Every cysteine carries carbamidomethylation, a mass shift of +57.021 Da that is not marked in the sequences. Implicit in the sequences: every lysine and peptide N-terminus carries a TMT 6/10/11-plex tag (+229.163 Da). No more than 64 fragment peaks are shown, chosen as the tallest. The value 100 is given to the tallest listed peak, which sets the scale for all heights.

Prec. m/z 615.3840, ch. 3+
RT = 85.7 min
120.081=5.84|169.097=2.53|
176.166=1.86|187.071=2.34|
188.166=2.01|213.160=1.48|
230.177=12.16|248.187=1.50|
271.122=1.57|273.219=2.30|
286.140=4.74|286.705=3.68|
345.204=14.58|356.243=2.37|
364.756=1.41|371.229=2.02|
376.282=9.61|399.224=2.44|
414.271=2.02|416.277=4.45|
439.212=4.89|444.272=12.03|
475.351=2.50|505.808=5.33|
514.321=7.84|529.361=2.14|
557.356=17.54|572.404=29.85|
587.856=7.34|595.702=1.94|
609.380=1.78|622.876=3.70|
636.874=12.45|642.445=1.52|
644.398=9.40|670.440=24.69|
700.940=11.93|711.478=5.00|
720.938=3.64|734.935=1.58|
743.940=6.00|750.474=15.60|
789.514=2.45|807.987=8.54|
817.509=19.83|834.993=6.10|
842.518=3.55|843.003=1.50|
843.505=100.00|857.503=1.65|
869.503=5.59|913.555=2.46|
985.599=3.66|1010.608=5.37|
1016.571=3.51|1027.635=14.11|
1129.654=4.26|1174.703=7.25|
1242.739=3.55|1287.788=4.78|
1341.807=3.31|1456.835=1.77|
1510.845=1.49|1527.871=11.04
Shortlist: {"DVILFPAMRPVK": "99%"}
Chemical formula: C81[13C]8H148N18[15N]2O19S
Calculated mass: 1843.1159 Da
Mass error: +7.7 ppm
Intensity explained: 57%
Backbone bonds with an ion: 10 of 11
Protein: Lysine--tRNA ligase (lysS, Q8XD57)
Location: 494-505
Protein's organism: Escherichia coli
Stretches of unproven order: P6-A7
Annotated peaks:
120.081=5.84 imm. F|169.097=2.53 int(PA)|
176.166=1.86 none|187.071=2.34 none|
188.166=2.01 none|213.160=1.48 int(VI)|
230.177=12.16 none|248.187=1.50 none|
271.122=1.57 none|273.219=2.30 none|
286.140=4.74 none|286.705=3.68 y3(2+)|
345.204=14.58 b1|356.243=2.37 y4-NH3(2+)|
364.756=1.41 y4(2+)|371.229=2.02 none|
376.282=9.61 y1|399.224=2.44 none|
414.271=2.02 none|416.277=4.45 a2|
439.212=4.89 none|444.272=12.03 b2|
475.351=2.50 y2|505.808=5.33 y7-NH3(2+)|
514.321=7.84 y7(2+)|529.361=2.14 a3|
557.356=17.54 b3|572.404=29.85 y3|
587.856=7.34 y8(2+)|595.702=1.94 none|
609.380=1.78 precursor-H2O(3+)|622.876=3.70 none|
636.874=12.45 b9(2+)|642.445=1.52 a4|
644.398=9.40 y9(2+)|670.440=24.69 b4|
700.940=11.93 y10(2+)|711.478=5.00 y4-NH3|
720.938=3.64 none|734.935=1.58 b11(2+)|
743.940=6.00 none|750.474=15.60 y11(2+)|
789.514=2.45 a5|807.987=8.54 none|
817.509=19.83 b5|834.993=6.10 none|
842.518=3.55 y5-NH3|843.003=1.50 none|
843.505=100.00 none|857.503=1.65 none|
869.503=5.59 none|913.555=2.46 y6-NH3|
985.599=3.66 b7|1010.608=5.37 y7-NH3|
1016.571=3.51 none|1027.635=14.11 y7|
1129.654=4.26 none|1174.703=7.25 y8|
1242.739=3.55 none|1287.788=4.78 y9|
1341.807=3.31 none|1456.835=1.77 none|
1510.845=1.49 none|1527.871=11.04 none

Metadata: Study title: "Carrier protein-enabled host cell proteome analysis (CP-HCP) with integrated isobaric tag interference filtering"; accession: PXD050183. The sample analysed here came from Escherichia coli. The sample: strain: DH5-alpha; material: cell lysate digest; medium: LB broth. The peptides come from proteins digested with trypsin. Which instrument and fragmentation? Orbitrap Fusion and HCD.